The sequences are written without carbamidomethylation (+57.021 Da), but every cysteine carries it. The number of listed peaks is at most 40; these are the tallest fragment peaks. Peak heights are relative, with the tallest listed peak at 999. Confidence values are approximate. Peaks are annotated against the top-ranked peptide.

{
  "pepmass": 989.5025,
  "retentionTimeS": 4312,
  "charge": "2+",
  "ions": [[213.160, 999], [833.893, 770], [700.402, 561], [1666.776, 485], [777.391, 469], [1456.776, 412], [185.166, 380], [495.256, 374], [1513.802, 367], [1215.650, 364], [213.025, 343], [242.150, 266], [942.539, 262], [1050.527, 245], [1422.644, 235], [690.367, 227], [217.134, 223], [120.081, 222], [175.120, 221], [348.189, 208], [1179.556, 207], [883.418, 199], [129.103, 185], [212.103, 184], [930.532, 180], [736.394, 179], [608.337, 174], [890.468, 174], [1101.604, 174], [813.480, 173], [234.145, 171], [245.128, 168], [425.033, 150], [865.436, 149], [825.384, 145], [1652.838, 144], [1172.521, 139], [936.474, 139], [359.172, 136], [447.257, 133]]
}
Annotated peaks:
| m/z | ion |
|---|---|
| 234.145 | y_2 +SK |
| 348.189 | y_3 +N |
| 495.256 | y_4 +F |
| 608.337 | y_5 +I |
| 736.394 | y_6 +Q |
| 865.436 | y_7 +E |
| 936.474 | y_8 +A |
| 1050.527 | y_9 +N |
| 1179.556 | y_10 +E |
| 1422.644 | y_12 +NE |
| 1666.776 | y_14 +PF |
| 833.893 | y_14^2 |
| 883.418 | y_15^2 +V |
| 213.160 | b_2 +LV |
| 129.103 | y_1-18 |
| 825.384 | y_14-17^2 |
| 185.166 | a_2 |
| 217.134 | internal PF-28 |
| 242.150 | internal QI |
| 245.128 | internal PF |
| 359.172 | internal PFN |
| 120.081 | imm. F |
Likeliest peptide: LVVPFNEENAEQIFNSK
Assignment confidence: 0.99
Other contenders: none close
Chemical formula: C89H136N22O29
Calculated monoisotopic mass: 1976.9844 Da
Intensity explained: 57%
Cleavages seen: 12 of 16
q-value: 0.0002
Organism: Danio rerio
Order not shown by the fragments: L1-V2, P4-F5, N6-E7, S16-K17

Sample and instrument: Origin (species): Danio rerio. Sample conditions: material: gastrointestinal tract. Digestion enzyme: trypsin. MS2 spectra: HCD, acquired on Q Exactive HF.